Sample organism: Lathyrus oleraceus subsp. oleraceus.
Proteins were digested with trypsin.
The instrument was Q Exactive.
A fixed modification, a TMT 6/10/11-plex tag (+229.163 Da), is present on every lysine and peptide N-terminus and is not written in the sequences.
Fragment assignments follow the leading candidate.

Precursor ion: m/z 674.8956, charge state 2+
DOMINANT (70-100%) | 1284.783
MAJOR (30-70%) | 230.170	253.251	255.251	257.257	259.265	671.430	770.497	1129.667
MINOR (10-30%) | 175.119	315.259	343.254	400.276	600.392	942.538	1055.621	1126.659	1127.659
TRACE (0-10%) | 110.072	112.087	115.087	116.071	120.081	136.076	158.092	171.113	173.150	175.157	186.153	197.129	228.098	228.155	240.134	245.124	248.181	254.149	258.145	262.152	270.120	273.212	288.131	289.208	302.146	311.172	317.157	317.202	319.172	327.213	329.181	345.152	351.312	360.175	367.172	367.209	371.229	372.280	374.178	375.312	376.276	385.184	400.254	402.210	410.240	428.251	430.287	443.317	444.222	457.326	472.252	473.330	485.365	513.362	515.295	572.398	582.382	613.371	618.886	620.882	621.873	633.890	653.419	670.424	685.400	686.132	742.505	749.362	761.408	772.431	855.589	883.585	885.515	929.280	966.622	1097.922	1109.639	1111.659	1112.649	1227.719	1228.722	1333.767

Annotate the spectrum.
112.087 [immonium R-NH3], 158.092 [y1-NH3], 175.119 [y1], 230.170 [whole tag], 240.134 [internal-GLS-H2O], 245.124 [y2-NH3], 258.145 [internal-GLS], 262.152 [y2], 302.146 [y3-NH3], 315.259 [a1], 319.172 [y3], 329.181 [internal-GLSA], 343.254 [b1], 371.229 [internal-LSAV], 372.280 [a2], 400.276 [b2], 402.210 [y4-CH4SO], 485.365 [a3], 513.362 [b3], 515.295 [y5-CH4SO], 572.398 [a4], 582.382 [b4-H2O], 600.392 [b4], 653.419 [b5-H2O], 671.430 [b5], 685.400 [y7-CH4SO], 742.505 [a6], 770.497 [b6], 772.431 [y8-CH4SO], 855.589 [a7], 883.585 [b7], 885.515 [y9-CH4SO], 942.538 [y10-CH4SO], 966.622 [b8-CH4SO]

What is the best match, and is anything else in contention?
LGLSAVIM(+15.99)GSR (confidence 0.99)

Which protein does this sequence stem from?
Universal stress protein phos34 (KIW84_044052, A0A9D5ASI6, Pisum sativum), residues 172 to 182 (shared; other genes: 1).